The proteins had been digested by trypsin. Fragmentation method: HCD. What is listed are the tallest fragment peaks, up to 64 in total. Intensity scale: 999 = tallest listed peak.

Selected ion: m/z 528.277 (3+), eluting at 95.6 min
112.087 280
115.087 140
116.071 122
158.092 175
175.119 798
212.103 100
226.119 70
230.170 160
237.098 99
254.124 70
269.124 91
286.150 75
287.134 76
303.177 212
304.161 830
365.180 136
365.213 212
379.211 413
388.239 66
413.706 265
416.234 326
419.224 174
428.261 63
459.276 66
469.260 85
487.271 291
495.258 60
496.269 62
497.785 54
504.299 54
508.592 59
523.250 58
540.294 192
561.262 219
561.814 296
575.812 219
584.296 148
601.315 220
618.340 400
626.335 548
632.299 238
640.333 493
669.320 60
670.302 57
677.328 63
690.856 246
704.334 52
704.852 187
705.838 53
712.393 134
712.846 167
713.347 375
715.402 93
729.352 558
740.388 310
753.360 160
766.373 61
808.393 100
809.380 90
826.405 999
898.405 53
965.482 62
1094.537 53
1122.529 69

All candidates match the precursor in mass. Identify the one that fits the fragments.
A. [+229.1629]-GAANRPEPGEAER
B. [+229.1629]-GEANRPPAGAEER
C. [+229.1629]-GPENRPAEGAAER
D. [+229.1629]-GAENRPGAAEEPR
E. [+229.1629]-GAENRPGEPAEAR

[+229.1629]-GEANRPPAGAEER, choice B. Looking at matched b and y ions, we get 6 for A, 17 for B, 5 for C, 9 for D and 9 for E.

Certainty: very high
Peak annotations:
826.405: y8
304.161: y2
175.119: y1
729.352: y7
640.333: b11(2+)
379.211: b5(2+)
416.234: b2
740.388: b5-NH3
487.271: b3
112.087: imm R-NH3
413.706: y8(2+)
632.299: y6
601.315: b4
561.262: y5
575.812: b10(2+)
540.294: b9(2+)
704.852: b12(2+)
158.092: y1-NH3
419.224: b6-NH3(2+)
230.170: whole tag
584.296: y11(2+)
365.180: y7(2+)
808.393: y8-H2O
809.380: y8-NH3
469.260: b3-H2O
287.134: y2-NH3
286.150: y2-H2O
226.119: PAG internal
388.239: a2
459.276: a3
965.482: y9-NH3
523.250: PPAGAE internal